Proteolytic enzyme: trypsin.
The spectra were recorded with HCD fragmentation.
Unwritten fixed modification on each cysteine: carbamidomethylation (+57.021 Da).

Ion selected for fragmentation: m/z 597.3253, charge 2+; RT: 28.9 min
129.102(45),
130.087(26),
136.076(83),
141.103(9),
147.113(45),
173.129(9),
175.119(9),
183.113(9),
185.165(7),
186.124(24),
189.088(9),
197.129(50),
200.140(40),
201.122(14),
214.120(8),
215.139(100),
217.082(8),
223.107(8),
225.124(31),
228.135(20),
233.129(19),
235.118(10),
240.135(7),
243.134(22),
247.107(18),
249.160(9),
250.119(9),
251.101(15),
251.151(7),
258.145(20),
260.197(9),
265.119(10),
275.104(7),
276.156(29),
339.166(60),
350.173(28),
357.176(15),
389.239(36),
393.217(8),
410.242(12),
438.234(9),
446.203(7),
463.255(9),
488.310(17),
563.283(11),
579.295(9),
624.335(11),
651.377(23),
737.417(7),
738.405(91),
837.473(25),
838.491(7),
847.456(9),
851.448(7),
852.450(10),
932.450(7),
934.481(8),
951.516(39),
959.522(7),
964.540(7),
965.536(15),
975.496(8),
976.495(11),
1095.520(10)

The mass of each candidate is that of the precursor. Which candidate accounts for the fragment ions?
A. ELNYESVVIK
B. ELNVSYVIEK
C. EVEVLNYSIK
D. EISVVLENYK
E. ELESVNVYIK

Answer: B
Matched b and y ions stand at 6 for A, 10 for B, 5 for C, 3 for D and 4 for E.

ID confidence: 99%
Explained peaks:
215.139  a2
738.405  y6
136.076  immonium Y
339.166  b3-H2O
147.113  y1
129.102  y1-H2O
200.140  int LN-CO
951.516  y8
389.239  y3
225.124  b2-H2O
276.156  y2
350.173  int VSY
130.087  y1-NH3
837.473  y7
186.124  int NV-CO
651.377  y5
243.134  b2
258.145  y2-H2O
228.135  int LN
488.310  y4
357.176  b3
251.101  int SY
463.255  int SYVI
438.234  b4-H2O
223.107  int SY-CO
214.120  int NV